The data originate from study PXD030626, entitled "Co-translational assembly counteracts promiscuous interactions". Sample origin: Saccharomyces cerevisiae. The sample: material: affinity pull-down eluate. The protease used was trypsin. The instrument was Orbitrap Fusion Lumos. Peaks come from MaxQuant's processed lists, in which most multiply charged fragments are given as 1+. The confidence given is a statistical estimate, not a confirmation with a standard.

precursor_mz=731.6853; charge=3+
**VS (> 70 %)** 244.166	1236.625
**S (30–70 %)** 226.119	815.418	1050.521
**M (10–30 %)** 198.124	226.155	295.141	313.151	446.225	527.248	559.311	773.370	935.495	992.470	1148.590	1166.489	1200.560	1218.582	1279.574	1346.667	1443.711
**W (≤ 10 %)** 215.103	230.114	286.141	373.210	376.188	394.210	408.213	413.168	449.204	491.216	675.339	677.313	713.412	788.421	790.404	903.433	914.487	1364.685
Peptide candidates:
- YHIMEVYDDIVPAEELEK (0.60)
Measured neutral mass: 2192.034 Da
Explained peaks: 815.418 -> y(7); 408.213 -> y(7)^2+; 914.487 -> y(8); 773.370 -> b(6); 1166.489 -> b(9); 1279.574 -> b(10); 527.248 -> b(4)-H2O